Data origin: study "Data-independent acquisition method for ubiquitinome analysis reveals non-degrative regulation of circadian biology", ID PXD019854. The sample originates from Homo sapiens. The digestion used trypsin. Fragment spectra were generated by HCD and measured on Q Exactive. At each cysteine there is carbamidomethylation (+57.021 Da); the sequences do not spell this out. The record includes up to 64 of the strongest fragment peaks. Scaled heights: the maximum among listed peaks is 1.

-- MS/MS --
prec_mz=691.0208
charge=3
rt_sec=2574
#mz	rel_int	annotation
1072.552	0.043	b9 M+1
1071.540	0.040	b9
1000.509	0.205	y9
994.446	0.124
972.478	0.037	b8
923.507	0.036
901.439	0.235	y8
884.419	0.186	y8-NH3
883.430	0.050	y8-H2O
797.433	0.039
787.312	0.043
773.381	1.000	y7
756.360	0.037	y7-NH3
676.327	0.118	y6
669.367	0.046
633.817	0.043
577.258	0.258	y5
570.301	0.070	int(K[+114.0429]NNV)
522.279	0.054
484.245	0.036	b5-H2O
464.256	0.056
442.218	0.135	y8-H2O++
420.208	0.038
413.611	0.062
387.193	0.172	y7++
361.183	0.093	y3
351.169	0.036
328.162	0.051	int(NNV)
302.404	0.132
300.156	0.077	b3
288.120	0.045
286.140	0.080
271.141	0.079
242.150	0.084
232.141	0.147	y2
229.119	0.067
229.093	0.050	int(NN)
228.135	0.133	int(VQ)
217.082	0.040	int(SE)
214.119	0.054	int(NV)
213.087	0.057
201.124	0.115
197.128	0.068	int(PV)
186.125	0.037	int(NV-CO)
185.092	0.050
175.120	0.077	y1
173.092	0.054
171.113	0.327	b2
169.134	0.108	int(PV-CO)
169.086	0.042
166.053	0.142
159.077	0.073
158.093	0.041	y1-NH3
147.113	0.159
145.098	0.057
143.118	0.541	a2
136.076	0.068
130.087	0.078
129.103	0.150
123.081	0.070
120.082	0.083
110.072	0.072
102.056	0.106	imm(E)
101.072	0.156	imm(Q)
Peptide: GLETTK[+114.0429]NNVVQPVSEEGR - 99%
Modifications: a diglycine remnant of ubiquitin on K6 | Molecular formula: C85H143N27O33 | Matched intensity: 67% | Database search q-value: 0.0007 | Protein's organism: Homo sapiens | Observed mass: 2070.041 Da | Order not shown by the fragments: G1-L2, T4-N8, S14-E15